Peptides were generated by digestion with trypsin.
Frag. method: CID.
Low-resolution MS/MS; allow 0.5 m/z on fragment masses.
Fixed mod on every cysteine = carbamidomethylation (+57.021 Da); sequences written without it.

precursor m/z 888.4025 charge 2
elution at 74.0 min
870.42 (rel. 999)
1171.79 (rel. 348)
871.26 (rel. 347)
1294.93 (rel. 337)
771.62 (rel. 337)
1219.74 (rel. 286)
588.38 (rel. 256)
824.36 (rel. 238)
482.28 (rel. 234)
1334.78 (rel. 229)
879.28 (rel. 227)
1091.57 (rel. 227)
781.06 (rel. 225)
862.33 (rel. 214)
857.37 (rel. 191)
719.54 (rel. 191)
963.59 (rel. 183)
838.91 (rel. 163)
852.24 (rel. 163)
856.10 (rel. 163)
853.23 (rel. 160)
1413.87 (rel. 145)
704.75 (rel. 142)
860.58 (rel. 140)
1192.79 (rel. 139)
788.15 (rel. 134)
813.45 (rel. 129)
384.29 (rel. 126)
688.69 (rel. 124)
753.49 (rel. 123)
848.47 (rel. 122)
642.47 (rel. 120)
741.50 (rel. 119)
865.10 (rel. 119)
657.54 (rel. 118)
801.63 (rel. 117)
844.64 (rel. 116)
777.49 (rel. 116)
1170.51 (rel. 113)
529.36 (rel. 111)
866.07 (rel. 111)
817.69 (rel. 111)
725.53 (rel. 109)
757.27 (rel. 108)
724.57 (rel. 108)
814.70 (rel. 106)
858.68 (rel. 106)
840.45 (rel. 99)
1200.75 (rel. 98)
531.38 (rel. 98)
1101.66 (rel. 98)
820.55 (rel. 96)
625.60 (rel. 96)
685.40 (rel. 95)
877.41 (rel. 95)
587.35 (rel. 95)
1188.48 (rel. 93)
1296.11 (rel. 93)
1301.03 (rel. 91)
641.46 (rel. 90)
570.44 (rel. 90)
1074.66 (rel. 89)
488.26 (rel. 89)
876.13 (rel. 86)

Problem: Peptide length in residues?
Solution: 15 residues long.

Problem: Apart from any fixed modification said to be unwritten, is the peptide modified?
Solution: Yes. Present: a heavy SILAC label on K15.

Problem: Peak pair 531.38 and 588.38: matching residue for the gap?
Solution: A difference of 57.00 is observed; it matches glycine (G), residue mass 57.02.

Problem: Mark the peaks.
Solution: 384.29 is y3 +TQK[Label:13C(6)15N(2)], 531.38 is y4 +F, 588.38 is y5 +G, 719.54 is y6 +M, 848.47 is y7 +E, 963.59 is y8 +D, 1091.57 is y9 +Q, 1219.74 is y10 +Q, 1334.78 is y11 +D, 724.57 is y12^2+ +L, 685.40 is b6, 813.45 is b7 +Q, 1188.48 is b10 +DEM, 570.44 is y5-H2O, 529.36 is a5, 657.54 is a6

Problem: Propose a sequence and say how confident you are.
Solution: VNDLDQQDEMGFTQK[Label:13C(6)15N(2)] 99%

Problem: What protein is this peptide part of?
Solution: DNA ligase (ligA, A6QID2), residues 284 to 298.